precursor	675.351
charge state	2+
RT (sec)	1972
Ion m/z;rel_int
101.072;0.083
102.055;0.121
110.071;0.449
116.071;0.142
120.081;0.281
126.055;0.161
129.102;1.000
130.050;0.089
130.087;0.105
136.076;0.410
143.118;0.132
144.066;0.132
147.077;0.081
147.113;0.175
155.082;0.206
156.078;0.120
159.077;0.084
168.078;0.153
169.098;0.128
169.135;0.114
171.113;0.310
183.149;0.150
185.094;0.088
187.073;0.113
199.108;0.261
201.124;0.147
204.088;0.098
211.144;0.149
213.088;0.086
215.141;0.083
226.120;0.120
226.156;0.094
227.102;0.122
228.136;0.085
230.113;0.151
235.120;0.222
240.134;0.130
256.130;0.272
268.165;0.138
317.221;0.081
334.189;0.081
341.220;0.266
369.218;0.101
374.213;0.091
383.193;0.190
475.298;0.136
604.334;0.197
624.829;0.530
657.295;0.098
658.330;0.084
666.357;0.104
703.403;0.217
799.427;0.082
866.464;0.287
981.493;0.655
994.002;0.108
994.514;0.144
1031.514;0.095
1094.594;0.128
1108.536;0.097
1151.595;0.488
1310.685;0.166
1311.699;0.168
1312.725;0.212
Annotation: 147.113 y(1) +K, 317.221 y(3) +GL, 604.334 y(6) +ESA, 703.403 y(7) +V, 866.464 y(8) +Y, 981.493 y(9) +D, 1151.595 y(11) +GI, 624.829 y(12) 2+ +P, 199.108 b(2) +TP, 256.130 b(3) +G, 369.218 b(4) +I, 129.102 y(1)-H2O, 130.087 y(1)-NH3, 171.113 a(2), 228.136 a(3), 341.220 a(4), 666.357 precursor-H2O 2+, 268.165 internal PGI, 383.193 internal PGID, 102.055 Imm-E, 136.076 Imm-Y
ID: TPGIDYVESAGLK
ID confidence: confident, 99%
Modifications: none | Molecular formula: C60H96N14O21 | Theoretical neutral mass: 1348.6874 Da | Matched intensity: 51% | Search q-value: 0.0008

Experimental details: The origin of the sample is Diaphorina citri. Protease treatment was omitted before the peptides were measured. MS used: Orbitrap Fusion Lumos.